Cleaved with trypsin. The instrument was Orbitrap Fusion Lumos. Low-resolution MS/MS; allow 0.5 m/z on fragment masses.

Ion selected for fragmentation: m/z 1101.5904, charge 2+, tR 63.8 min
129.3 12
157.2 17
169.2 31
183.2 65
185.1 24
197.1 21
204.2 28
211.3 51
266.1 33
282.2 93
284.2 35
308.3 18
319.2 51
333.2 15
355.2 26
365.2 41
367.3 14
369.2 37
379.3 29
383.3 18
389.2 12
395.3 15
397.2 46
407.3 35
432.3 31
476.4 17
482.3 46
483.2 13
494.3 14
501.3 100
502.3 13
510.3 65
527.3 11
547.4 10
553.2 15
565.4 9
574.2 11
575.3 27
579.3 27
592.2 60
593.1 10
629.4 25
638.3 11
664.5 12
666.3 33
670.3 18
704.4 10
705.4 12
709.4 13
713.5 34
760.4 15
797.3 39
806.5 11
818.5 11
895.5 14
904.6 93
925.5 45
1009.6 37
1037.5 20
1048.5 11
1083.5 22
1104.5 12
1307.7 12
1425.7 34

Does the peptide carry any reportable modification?
Yes, it is modified: carbamidomethylation on C12.

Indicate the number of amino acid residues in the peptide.
Its length is 21 residues.

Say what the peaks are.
{"y3 +ADK": 333.2, "y5 +PA": 501.3, "y6 +K": 629.4, "y7 +M": 760.4, "y10 +C(+57.02)AL": 1104.5, "y13 +PSH": 1425.7, "y13²⁺": 713.5, "y15²⁺ +SV": 806.5, "y17²⁺ +PV": 904.6, "y19²⁺ +PL": 1009.6, "b2 +AL": 185.1, "b3 +P": 282.2, "b4 +L": 395.3, "y1-H2O": 129.3, "a2": 157.2, "a4": 367.3, "y5 13C": 502.3}

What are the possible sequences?
ALPLPVSVPSHC(+57.02)ALMKPAADK
Confidence: confident, 99%

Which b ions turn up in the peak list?
b2, b3 and b4.

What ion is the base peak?
m/z 501.3: y5, the last 5 residues (PAADK), charge 1+.

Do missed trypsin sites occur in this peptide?
Missed cleavages: none.